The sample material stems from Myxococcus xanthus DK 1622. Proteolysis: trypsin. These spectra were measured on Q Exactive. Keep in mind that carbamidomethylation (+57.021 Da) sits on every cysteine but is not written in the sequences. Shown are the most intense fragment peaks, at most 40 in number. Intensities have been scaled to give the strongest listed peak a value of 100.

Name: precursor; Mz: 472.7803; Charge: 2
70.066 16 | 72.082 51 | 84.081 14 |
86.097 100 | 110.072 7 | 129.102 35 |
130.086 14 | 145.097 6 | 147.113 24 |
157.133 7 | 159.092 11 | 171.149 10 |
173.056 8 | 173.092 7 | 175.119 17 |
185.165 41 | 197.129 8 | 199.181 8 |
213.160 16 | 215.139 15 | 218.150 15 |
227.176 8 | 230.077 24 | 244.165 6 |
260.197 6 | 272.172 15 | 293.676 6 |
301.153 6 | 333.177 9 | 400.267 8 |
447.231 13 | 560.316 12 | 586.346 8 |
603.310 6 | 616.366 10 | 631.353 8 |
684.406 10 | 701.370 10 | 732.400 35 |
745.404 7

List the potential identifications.
LVTALGNTR
ID confidence: almost certain

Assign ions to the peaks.
72.082  immonium V
86.097  immonium L/I
145.097  int TA-CO
173.092  int TA
175.119  y1
185.165  a2
213.160  b2
447.231  y4
560.316  y5
631.353  y6
732.400  y7

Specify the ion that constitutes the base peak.
That peak, m/z 86.097, is immonium L/I: the immonium ion of leucine or isoleucine.

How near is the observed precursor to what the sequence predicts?
Expected m/z 472.7798; deviation +1.0 ppm.

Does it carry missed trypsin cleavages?
There are none.